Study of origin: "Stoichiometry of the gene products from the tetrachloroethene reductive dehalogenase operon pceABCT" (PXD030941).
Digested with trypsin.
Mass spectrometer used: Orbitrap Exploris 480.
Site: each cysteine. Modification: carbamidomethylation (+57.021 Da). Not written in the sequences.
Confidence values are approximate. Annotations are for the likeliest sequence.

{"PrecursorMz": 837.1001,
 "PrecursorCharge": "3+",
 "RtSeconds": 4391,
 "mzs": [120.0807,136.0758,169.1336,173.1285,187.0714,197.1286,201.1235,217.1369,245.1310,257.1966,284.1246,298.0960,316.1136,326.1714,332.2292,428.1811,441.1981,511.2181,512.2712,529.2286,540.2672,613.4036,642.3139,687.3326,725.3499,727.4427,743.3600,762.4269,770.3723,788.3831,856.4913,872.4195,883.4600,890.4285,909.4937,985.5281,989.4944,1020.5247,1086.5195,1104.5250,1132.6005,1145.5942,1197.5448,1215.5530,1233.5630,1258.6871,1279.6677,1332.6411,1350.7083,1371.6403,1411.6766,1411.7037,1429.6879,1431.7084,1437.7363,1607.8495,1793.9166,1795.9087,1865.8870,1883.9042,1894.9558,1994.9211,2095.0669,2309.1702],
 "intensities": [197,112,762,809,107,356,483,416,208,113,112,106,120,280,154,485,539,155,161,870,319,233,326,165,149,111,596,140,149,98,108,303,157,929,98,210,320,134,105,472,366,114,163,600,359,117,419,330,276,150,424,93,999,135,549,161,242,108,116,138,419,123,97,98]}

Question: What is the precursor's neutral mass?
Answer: Applying (m/z − 1.00728) × 3 yields 2508.278 Da.

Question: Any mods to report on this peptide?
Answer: No reportable modification.

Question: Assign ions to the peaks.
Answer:
mz,ion
120.08,Imm-F
173.13,a2+
201.12,b2+
257.20,y2-H2O+
332.23,y3+
613.40,y6+
727.44,y7+
856.49,y8+
985.53,y9+
1132.60,y10+
1279.67,y11+
1350.71,y12+
1437.74,y13+
1607.85,y15+
1793.92,y17+
1894.96,y18+
2095.07,y20+
2309.17,y22+

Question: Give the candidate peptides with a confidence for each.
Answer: SIVDSITGEGLSAFFEENPAIGKK [very strong, 99%]

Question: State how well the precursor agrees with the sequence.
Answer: m/z calculated: 837.0989. Resulting error: +1.5 ppm.

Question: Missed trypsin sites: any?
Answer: It contains 1, located after K23.